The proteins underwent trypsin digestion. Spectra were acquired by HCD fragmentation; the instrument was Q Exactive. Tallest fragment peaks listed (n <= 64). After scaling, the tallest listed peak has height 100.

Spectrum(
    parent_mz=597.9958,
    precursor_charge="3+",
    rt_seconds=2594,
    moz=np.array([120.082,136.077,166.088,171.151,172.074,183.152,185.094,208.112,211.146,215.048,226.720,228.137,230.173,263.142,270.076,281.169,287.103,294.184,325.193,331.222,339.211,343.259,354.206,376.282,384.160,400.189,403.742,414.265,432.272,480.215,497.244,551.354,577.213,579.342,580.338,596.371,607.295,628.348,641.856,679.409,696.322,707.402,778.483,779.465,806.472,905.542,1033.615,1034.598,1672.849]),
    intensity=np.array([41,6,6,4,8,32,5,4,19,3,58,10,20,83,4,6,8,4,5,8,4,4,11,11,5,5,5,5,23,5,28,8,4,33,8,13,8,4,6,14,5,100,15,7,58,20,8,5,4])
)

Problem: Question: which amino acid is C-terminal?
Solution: Phenylalanine, symbol F.

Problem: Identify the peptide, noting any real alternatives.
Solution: [TMT6plex]-TTFQVVQPINGDPF
Conf.: firm, 99%

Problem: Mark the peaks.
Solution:
166.088	y1
263.142	y2
331.222	b1
432.272	b2
579.342	b3
707.402	b4
806.472	b5
905.542	b6
414.265	b2-18
679.409	a4
778.483	a5
172.074	internal-NG
183.152	internal-PI-28
211.146	internal-PI
228.137	internal-QV
287.103	internal-NGD
325.193	internal-VQP
339.211	internal-QPI
384.160	internal-NGDP
400.189	internal-INGD
497.244	internal-PINGD
120.082	immonium F
230.173	intact tag
580.338	b3 M+1

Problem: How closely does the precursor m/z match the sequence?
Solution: The error is +13.9 ppm, given a calculated m/z of 597.9875.

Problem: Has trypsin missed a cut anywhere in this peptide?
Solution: None.